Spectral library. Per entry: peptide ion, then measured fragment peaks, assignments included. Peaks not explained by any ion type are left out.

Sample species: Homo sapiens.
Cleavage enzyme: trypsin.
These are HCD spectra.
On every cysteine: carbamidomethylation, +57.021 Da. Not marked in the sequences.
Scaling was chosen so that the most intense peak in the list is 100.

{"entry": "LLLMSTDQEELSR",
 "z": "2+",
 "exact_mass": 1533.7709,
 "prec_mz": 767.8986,
 "mz_values": [158.094, 175.120, 199.182, 217.138, 227.177, 245.133, 340.262, 358.218, 375.235, 589.260, 876.410, 977.456, 1064.492, 1177.525, 1195.534, 1308.614],
 "intensity_values": [6, 7, 51, 24, 99, 10, 27, 5, 5, 6, 12, 30, 100, 8, 77, 34],
 "ann": ["y1-NH3", "y1", "a2", "int LM-CO", "b2", "int LM", "b3", "int LLM", "y3", "y10-H2O 2+", "y7", "y8", "y9", "y10-H2O", "y10", "y11"]}
Est. probability: 99%

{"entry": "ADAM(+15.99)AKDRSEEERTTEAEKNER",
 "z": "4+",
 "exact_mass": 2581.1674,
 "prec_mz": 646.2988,
 "mz_values": [159.077, 175.119, 187.072, 258.109, 405.145, 418.205, 546.301, 582.024, 582.273, 599.784, 600.035, 621.964, 622.301, 628.540, 628.790, 629.042, 630.300, 630.551, 641.798, 642.047, 642.296, 660.305, 681.833, 703.007, 726.685, 746.378, 775.697, 799.376, 837.718],
 "intensity_values": [33, 33, 55, 29, 7, 10, 14, 15, 11, 61, 76, 10, 18, 32, 31, 34, 69, 90, 15, 29, 30, 19, 23, 29, 100, 8, 39, 50, 49],
 "ann": ["a2", "y1", "b2", "b3", "b4", "y3", "y4", "y19 4+", "y19 4+ iso1", "y20 4+", "y20 4+ iso1", "y15 3+", "y15 3+ iso1", "y21 4+", "y21 4+ iso1", "y21 4+ iso2", "prec-CH4SO 4+", "prec-CH4SO 4+ iso1", "prec-H2O 4+", "prec-NH3 4+", "prec-NH3 4+ iso1", "y16 3+", "y11 2+", "y17 3+", "y18 3+", "y6", "y19 3+", "y20 3+", "y21 3+"]}
Est. probability: 99%

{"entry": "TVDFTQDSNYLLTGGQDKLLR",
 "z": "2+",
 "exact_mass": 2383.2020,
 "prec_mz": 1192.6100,
 "mz_values": [120.081, 173.129, 175.120, 201.124, 316.152, 401.288, 529.383, 789.345, 789.440, 807.352, 886.511, 910.971, 961.501, 962.007, 987.559, 1035.037, 1092.556, 1093.056, 1100.643, 1183.600, 1213.725, 1376.790, 1577.870],
 "intensity_values": [10, 10, 46, 17, 50, 17, 68, 11, 11, 12, 70, 11, 16, 22, 100, 48, 17, 43, 85, 55, 56, 17, 19],
 "ann": ["imm F", "a2", "y1", "b2", "b3", "y3", "y4", "b7-H2O", "y14 2+", "b7", "y8", "y16 2+", "y17 2+", "y17 2+ iso1", "y9", "y18 2+", "y19 2+", "y19 2+ iso1", "y10", "prec-H2O 2+", "y11", "y12", "y14"]}
Est. probability: 99%